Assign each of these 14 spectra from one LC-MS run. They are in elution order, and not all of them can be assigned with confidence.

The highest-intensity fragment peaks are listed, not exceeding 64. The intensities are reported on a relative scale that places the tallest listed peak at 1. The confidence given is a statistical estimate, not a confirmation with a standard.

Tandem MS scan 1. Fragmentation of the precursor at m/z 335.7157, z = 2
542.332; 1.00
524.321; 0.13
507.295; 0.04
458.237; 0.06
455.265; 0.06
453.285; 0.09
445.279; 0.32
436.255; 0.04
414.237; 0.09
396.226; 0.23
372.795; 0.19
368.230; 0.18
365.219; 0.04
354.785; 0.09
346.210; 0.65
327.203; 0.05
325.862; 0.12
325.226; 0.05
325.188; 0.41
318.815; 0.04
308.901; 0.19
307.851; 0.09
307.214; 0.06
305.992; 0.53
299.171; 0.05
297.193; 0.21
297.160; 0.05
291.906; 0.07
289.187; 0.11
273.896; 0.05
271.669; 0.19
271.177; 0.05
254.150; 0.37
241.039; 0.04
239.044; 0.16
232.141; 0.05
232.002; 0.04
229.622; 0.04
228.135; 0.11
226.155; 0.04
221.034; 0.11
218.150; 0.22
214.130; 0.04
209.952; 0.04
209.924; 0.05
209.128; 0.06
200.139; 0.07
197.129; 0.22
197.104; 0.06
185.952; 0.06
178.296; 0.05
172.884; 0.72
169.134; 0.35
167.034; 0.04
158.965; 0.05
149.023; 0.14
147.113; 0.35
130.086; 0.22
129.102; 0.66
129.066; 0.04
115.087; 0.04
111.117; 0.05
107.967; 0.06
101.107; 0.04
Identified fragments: y(1)+ at 147.113; y(2)+ at 218.150; y(3)+ at 289.187; y(4)+ at 346.210; y(5)+ at 445.279; y(6)+ at 542.332; y(6)++ at 271.669; b(2)+ at 226.155; b(3)+ at 325.226; b(5)+ at 453.285; b(6)+ at 524.321; y(1)-H2O+ at 129.102; y(1)-NH3+ at 130.086; y(2)-H2O+ at 200.139; y(3)-H2O+ at 271.177; b(2)-NH3+ at 209.128; b(3)-H2O+ at 307.214; b(4)-NH3+ at 365.219; b(5)-NH3+ at 436.255; b(6)-NH3+ at 507.295; b(6)-NH3++ at 254.150; a(1)+ at 101.107; parent-NH3++ at 327.203; int GA at 129.066; int PV-CO at 169.134; int PV at 197.129; int VGA at 228.135; int VGAA at 299.171; int PVGA at 325.188; int PVGAA at 396.226
Proposed peptide: KPVGAAK
Confidence in the match: 90%

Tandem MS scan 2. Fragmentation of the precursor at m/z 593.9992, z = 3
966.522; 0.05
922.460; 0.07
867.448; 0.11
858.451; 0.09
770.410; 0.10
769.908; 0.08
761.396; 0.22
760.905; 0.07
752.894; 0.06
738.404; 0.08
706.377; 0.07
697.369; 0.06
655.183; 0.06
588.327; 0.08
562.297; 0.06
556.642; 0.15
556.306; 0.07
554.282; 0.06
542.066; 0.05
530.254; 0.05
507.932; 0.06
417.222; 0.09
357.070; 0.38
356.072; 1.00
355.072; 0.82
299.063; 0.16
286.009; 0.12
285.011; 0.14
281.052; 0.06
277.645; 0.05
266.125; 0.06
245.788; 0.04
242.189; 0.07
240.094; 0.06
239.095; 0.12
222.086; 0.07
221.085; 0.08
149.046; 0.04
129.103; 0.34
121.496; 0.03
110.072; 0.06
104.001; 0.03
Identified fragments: y(3)+ at 417.222; y(4)+ at 554.282; y(4)++ at 277.645; y(6)+ at 738.404; y(7)+ at 867.448; y(8)+ at 966.522; y(13)++ at 769.908; y(14)+++ at 556.306; b(2)+ at 242.189; y(12)-NH3++ at 697.369; y(13)-H2O++ at 760.905; y(13)-NH3++ at 761.396; parent-NH3+++ at 588.327; imm H at 110.072; y(13)++ 13C at 770.410
Proposed peptide: LKQQSTKVEALHQNR
Confidence in the match: 90%

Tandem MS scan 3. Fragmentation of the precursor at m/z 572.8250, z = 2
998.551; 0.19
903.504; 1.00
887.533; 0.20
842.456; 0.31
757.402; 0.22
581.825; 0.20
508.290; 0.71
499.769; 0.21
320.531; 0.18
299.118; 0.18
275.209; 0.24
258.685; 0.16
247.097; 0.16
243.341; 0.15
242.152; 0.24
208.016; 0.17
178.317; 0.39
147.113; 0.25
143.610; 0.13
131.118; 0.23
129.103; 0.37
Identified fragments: -
Proposed peptide: no confident match

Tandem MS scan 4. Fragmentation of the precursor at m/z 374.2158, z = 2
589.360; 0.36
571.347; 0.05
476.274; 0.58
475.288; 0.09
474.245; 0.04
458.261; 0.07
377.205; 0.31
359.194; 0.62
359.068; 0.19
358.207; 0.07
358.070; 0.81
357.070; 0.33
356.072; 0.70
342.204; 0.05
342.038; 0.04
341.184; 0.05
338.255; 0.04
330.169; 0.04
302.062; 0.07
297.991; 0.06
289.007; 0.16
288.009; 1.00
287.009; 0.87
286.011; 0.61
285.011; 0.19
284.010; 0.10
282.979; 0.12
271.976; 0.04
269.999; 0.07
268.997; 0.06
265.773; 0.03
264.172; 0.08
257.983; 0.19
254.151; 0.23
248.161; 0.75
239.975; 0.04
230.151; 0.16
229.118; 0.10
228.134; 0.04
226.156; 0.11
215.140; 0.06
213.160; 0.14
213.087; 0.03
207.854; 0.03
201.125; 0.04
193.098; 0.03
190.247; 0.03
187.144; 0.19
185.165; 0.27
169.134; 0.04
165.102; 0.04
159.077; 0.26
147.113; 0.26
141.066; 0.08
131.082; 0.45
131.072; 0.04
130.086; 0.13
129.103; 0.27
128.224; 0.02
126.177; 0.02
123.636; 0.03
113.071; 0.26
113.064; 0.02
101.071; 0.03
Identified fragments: -
Proposed peptide: unidentified

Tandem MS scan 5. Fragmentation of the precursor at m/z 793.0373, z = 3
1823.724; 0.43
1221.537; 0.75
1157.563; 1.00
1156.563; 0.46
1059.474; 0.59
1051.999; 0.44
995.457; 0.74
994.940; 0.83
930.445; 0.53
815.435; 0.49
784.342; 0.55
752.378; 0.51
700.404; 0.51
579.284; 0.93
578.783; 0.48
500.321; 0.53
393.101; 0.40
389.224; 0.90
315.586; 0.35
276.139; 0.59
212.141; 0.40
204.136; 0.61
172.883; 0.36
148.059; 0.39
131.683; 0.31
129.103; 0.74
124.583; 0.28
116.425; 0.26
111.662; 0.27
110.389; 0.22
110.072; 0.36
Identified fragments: y(2)+ at 204.136; y(5)+ at 500.321; y(7)+ at 700.404; y(8)+ at 815.435; y(9)+ at 930.445; y(11)+ at 1156.563; y(11)++ at 578.783; y(19)++ at 994.940; b(2)+ at 276.139; b(3)+ at 389.224; b(6)+ at 752.378; b(11)+ at 1221.537; y(1)-H2O+ at 129.103; b(2)-CH4SO+ at 212.141; b(11)-CH4SO+ at 1157.563; imm H at 110.072
Proposed peptide: M(+15.99)KLPEHPEGGEPEDDEAPAKGK
Confidence in the match: 90%

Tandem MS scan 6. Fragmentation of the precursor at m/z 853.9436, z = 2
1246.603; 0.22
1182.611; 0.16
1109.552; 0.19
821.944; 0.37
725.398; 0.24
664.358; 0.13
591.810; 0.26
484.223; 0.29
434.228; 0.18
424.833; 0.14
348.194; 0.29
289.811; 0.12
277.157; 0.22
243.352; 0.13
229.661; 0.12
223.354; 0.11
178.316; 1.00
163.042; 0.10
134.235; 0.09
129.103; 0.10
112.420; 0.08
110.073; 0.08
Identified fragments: y(4)+ at 434.228; y(10)+ at 1109.552; b(2)+ at 277.157; b(3)+ at 348.194; y(1)-H2O+ at 129.103; parent-CH4SO++ at 821.944; imm H at 110.073
Proposed peptide: YLAIHGM(+15.99)ETLKGETK
Confidence in the match: 90%

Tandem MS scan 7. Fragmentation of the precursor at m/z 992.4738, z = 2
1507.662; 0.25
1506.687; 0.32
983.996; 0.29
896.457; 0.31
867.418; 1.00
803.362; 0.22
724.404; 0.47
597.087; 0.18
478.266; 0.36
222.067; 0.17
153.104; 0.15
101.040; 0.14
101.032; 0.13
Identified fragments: y(4)+ at 478.266; b(6)+ at 724.404; b(8)+ at 896.457; b(14)+ at 1506.687
Proposed peptide: LREPLDGDGHESAEPYAK
Confidence in the match: 60%

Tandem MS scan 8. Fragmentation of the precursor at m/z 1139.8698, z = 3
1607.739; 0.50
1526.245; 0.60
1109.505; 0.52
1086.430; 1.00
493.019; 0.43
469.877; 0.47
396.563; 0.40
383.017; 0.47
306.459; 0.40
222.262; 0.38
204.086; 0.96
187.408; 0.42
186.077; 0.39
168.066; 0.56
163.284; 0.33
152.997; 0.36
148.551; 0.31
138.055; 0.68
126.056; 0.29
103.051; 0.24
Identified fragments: -
Proposed peptide: unidentified

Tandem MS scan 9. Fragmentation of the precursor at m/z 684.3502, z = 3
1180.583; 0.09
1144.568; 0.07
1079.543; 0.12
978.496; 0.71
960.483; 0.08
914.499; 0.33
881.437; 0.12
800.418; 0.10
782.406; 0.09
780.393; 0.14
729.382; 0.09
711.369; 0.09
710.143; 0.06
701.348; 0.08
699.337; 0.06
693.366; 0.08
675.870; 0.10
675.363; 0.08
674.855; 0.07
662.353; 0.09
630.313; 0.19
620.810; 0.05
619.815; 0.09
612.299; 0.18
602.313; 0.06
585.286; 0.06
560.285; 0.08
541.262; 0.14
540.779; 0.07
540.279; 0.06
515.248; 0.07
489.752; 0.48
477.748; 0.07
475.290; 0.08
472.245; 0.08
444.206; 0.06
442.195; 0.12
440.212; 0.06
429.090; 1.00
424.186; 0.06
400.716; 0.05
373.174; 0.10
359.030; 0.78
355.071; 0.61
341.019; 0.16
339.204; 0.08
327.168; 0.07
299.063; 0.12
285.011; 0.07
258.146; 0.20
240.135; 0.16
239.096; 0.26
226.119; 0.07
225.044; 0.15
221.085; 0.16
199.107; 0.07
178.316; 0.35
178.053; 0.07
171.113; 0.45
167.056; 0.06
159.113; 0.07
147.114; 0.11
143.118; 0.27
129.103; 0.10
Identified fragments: y(1)+ at 147.114; y(4)+ at 475.290; y(6)+ at 693.366; y(7)+ at 780.393; y(8)+ at 881.437; y(9)+ at 978.496; y(9)++ at 489.752; y(10)+ at 1079.543; y(10)++ at 540.279; y(11)+ at 1180.583; y(14)++ at 711.369; b(2)+ at 171.113; b(3)+ at 258.146; b(5)+ at 472.245; b(7)+ at 630.313; b(8)+ at 729.382; b(9)+ at 800.418; y(1)-H2O+ at 129.103; y(9)-CH4SO+ at 914.499; y(9)-H2O+ at 960.483; b(3)-H2O+ at 240.135; b(4)-H2O+ at 339.204; b(6)-H2O+ at 541.262; b(7)-H2O+ at 612.299; b(9)-H2O+ at 782.406; a(2)+ at 143.118; a(7)+ at 602.313; int TP at 199.107; int ASVD at 373.174; y(10)++ 13C at 540.779
Proposed peptide: VASVDSAVAATTPTSM(+15.99)ATVQK
Confidence in the match: 99%

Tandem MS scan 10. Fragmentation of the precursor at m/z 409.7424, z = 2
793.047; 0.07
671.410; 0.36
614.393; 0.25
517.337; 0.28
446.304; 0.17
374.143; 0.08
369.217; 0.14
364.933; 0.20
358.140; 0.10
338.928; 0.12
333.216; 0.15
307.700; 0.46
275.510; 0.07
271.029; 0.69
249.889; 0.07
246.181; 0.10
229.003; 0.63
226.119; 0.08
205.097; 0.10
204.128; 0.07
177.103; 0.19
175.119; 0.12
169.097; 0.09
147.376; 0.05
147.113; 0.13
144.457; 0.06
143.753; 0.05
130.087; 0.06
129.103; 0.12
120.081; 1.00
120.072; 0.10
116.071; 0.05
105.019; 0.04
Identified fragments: y(1)+ at 147.113; y(2)+ at 246.181; y(3)+ at 333.216; y(4)+ at 446.304; y(5)+ at 517.337; y(6)+ at 614.393; y(6)++ at 307.700; y(7)+ at 671.410; b(2)+ at 205.097; y(1)-H2O+ at 129.103; y(1)-NH3+ at 130.087; a(2)+ at 177.103; int PA at 169.097; int GPA at 226.119; int PALS at 369.217; imm F at 120.081
Proposed peptide: FGPALSVK
Confidence in the match: 95%

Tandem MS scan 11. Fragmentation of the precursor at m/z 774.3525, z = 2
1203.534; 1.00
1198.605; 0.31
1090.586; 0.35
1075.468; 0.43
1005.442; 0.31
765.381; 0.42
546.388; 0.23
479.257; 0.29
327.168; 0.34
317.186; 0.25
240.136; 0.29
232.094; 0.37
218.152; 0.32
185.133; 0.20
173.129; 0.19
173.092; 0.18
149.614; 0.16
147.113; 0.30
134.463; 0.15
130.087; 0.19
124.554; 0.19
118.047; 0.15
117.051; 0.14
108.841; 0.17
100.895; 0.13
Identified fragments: y(1)+ at 147.113; y(9)+ at 1075.468; y(11)+ at 1203.534; b(3)+ at 232.094; y(1)-NH3+ at 130.087; b(4)-H2O+ at 327.168
Proposed peptide: SGSIGAADSPENWEK
Confidence in the match: 85%

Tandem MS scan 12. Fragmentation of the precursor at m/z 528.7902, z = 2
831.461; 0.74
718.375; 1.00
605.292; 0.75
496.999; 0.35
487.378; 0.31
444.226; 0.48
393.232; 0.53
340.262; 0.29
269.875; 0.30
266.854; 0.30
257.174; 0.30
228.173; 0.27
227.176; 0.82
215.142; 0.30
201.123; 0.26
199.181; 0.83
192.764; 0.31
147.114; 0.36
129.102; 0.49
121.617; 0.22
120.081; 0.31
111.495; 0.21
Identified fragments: -
Proposed peptide: not identified

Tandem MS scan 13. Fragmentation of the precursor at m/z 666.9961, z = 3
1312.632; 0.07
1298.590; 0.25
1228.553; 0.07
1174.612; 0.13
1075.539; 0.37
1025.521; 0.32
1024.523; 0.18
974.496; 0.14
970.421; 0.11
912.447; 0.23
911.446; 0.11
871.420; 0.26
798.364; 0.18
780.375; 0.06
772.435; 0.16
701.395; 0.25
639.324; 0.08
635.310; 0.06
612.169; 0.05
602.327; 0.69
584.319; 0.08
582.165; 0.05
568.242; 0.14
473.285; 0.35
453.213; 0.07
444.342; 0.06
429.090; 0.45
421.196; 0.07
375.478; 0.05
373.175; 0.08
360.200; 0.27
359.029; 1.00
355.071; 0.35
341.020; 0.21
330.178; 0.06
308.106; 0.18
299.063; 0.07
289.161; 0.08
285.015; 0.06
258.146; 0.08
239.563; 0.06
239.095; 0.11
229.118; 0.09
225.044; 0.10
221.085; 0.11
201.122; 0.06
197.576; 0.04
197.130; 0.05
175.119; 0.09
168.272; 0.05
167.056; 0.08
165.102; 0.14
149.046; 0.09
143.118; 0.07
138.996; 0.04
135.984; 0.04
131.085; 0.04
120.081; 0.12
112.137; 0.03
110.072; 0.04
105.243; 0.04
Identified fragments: y(1)+ at 175.119; y(2)+ at 289.161; y(3)+ at 360.200; y(4)+ at 473.285; y(5)+ at 602.327; y(6)+ at 701.395; y(7)+ at 772.435; y(9)+ at 974.496; y(10)+ at 1075.539; y(11)+ at 1174.612; y(16)++ at 871.420; b(3)+ at 258.146; b(4)+ at 373.175; b(13)+ at 1298.590; y(5)-H2O+ at 584.319; int SLDH at 453.213; imm H at 110.072
Proposed peptide: SGIDSLDHVTSDAVELANR
Confidence in the match: 99%

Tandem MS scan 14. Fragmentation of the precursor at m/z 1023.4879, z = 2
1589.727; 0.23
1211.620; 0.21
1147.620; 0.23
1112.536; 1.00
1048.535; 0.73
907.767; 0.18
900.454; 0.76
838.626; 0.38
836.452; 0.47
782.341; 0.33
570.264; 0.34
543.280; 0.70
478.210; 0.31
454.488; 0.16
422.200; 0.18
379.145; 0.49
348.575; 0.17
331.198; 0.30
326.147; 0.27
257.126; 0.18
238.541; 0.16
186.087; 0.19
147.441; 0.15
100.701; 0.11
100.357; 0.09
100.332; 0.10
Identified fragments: y(3)+ at 331.198; y(5)+ at 543.280; y(8)+ at 900.454; y(10)+ at 1112.536; y(11)+ at 1211.620; y(14)+ at 1589.727; b(2)+ at 186.087; b(3)+ at 257.126; y(8)-CH4SO+ at 836.452; y(10)-CH4SO+ at 1048.535; b(4)-H2O+ at 326.147; int C(+57.02)FA at 379.145; int C(+57.02)FAV at 478.210; int PDPLM(+15.99) at 570.264
Proposed peptide: ANASIC(+57.02)FAVPDPLM(+15.99)PDPSK
Confidence in the match: 90%

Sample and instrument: Origin (species): Homo sapiens. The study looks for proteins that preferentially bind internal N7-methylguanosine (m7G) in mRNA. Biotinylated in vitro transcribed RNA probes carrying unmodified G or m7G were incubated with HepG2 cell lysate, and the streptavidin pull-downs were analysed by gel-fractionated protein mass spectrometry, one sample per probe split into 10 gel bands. Streptavidin bead pull-downs eluted in LDS buffer, short SDS-PAGE cut into 10 bands, in-gel trypsin digestion; nanoLC-MS/MS (NanoAcquity, Luna C18) on Orbitrap Fusion Lumos, data-dependent acquisition. Sample details: strain: HepG2; material: cell lysate; extract: biotinylated RNA probe streptavidin pull-down; fraction: gel band 06. Cleaved with trypsin. Instrument used: Orbitrap Fusion Lumos.